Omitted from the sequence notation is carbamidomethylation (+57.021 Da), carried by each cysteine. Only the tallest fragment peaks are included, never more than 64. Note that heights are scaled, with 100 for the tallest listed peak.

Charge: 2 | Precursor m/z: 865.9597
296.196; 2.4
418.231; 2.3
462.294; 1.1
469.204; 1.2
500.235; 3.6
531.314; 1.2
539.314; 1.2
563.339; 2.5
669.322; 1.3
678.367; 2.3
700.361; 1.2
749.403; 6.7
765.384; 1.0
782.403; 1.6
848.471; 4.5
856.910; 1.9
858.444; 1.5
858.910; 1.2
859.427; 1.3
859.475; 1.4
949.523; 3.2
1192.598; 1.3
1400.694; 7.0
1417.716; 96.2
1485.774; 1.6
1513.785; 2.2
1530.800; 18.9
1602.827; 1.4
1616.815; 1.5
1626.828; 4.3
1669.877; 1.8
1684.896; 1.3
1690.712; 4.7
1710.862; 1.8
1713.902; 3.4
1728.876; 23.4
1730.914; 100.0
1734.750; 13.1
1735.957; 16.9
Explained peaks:
  462.294 y4
  563.339 y5
  678.367 y6
  749.403 y7
  848.471 y8
  949.523 y9
  1192.598 y11
  1417.716 y13
  1530.800 y14
  539.314 b5
  782.403 b7
  1400.694 y13-NH3
  700.361 y13-H2O(2+)
  1513.785 y14-NH3
  296.196 b3-H2O
  765.384 b7-NH3
  1730.914 precursor
  469.204 internal PQNE
  669.322 internal PQNETV
Rank 1: LSLPQNETVADTTLTK
Match confidence: near certain
Backbone bonds with an ion: 9 of 15
Residues the ladder does not order: L1-S2, P4-Q5, N6-E7, T13-K16

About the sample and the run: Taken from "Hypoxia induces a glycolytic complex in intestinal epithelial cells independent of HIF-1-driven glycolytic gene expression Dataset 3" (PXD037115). The sample was prepared from Homo sapiens. The sample: strain: Caco-2; material: cells. For digestion, trypsin was used. The measurements were made on Q Exactive. The software merged each recognised isotope cluster into one peak at charge 1.